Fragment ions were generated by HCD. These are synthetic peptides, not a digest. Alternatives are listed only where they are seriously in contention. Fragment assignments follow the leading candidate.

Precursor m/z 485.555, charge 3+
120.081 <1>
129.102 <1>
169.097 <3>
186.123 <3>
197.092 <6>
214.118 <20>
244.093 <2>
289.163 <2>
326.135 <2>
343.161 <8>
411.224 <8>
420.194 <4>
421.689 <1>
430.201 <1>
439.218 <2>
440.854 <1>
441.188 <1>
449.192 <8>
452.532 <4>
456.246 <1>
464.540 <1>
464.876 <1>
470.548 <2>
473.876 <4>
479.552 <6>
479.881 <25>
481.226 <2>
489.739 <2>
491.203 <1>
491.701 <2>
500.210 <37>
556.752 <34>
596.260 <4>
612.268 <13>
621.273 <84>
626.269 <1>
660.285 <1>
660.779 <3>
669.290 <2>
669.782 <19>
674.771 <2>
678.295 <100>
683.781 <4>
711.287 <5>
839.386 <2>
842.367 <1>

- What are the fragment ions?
  120.081 [imm F], 186.123 [a2], 197.092 [b2-NH3], 214.118 [b2], 244.093 [int(NE)], 289.163 [y2], 326.135 [b3-NH3], 343.161 [b3], 420.194 [y6 2+], 421.689 [b7-NH3 2+], 430.201 [b7 2+], 439.218 [b4-NH3], 449.192 [y3], 452.532 [y10 3+], 456.246 [b4], 479.552 [parent-H2O 3+], 479.881 [parent-NH3 3+], 491.203 [y7-H2O 2+], 491.701 [y7-NH3 2+], 500.210 [y7 2+], 556.752 [y8 2+], 596.260 [y4], 612.268 [y9-H2O 2+], 621.273 [y9 2+], 669.290 [y10-H2O 2+], 669.782 [y10-NH3 2+], 678.295 [y10 2+], 711.287 [y5], 839.386 [y6], 842.367 [b7-NH3]

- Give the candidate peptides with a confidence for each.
  VNELC(+57.02)KDFC(+57.02)NR (99%)